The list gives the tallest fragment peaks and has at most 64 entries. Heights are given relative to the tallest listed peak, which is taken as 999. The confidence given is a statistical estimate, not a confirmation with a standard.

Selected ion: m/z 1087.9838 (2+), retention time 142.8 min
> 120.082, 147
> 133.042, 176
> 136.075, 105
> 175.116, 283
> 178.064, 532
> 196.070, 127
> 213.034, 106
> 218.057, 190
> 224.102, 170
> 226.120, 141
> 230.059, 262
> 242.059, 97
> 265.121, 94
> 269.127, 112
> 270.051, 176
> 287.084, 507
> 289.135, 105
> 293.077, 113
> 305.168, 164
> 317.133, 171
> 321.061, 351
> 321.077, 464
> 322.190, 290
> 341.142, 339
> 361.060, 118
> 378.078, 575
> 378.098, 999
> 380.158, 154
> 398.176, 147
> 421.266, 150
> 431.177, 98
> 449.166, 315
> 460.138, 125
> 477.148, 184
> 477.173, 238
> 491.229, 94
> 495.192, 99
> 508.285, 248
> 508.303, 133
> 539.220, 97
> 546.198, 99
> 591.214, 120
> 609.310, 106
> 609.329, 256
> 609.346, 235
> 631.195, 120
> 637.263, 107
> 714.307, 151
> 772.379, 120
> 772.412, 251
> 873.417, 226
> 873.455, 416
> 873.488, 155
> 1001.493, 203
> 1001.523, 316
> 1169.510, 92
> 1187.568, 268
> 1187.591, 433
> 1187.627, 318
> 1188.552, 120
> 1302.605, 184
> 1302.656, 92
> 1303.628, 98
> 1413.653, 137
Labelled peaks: 120.08: F immonium | 133.04: a1 | 136.08: Y immonium | 175.12: y1 | 269.13: int(NGP) | 293.08: a2 | 305.17: y2-NH3 | 317.13: int(C[+57.0215]GV) | 321.06: b2 | 322.19: y2 | 341.14: int(PQD) | 378.10: b3 | 421.27: y3 | 431.18: int(C[+57.0215]GVN) | 449.17: a4 | 477.15: b4 | 508.29: y4 | 591.21: b5 | 609.33: y5 | 631.20: b6-NH3 | 772.41: y6 | 873.46: y7 | 1001.49: y8 | 1187.59: y9 | 1302.61: y10 | 1303.63: y10 isotope | 1413.65: y11-NH3
Top candidate: C[+57.0215]C[+57.0215]GVNGPQDWQTYTSVFR, probability 0.99
Mods: carbamidomethylation on C1 and carbamidomethylation on C2; Precursor error: +10.2 ppm; Share of listed intensity explained: 47%; Bonds covered: 14 of 17; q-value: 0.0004; Precursor neutral mass: 2173.953 Da; Stretches of unproven order: G6-Q8

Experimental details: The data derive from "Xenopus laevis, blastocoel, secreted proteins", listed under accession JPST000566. Species sampled: Xenopus laevis. Proteome analysis of blastocoel fluid from Xenopus laevis embryos to identify secreted proteins, using sensitive nanoLC-MS/MS with miniaturized spray columns. Digestion enzyme: trypsin.